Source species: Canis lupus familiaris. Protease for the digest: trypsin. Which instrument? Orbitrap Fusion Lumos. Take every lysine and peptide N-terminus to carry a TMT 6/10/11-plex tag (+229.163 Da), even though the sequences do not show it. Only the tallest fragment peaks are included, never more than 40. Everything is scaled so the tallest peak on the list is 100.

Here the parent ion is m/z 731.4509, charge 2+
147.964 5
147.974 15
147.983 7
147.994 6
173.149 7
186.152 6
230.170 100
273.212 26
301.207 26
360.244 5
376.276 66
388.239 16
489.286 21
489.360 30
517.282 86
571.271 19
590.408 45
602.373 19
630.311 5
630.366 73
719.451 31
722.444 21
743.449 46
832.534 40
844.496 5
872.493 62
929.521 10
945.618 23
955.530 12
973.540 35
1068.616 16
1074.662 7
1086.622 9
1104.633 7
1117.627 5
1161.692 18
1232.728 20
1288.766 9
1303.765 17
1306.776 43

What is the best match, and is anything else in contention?
ASEILETLK (0.99)

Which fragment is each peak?
| m/z | ion |
|---|---|
| 230.170 | whole tag |
| 273.212 | a1 |
| 301.207 | b1 |
| 360.244 | a2 |
| 376.276 | y1 |
| 388.239 | b2 |
| 489.286 | a3 |
| 489.360 | y2 |
| 517.282 | b3 |
| 590.408 | y3 |
| 602.373 | a4 |
| 630.366 | b4 |
| 719.451 | y4 |
| 722.444 | precursor-H2O²⁺ |
| 743.449 | b5 |
| 832.534 | y5 |
| 844.496 | a6 |
| 872.493 | b6 |
| 945.618 | y6 |
| 955.530 | b7-H2O |
| 973.540 | b7 |
| 1068.616 | b8-H2O |
| 1074.662 | y7 |
| 1086.622 | b8 |
| 1161.692 | y8 |

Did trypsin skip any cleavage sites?
No.

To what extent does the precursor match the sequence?
The m/z calculates to 731.4501, so the error is +1.1 ppm.

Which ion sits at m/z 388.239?
The identity of the m/z 388.239 peak is b2: the first 2 residues (AS), charge 1+.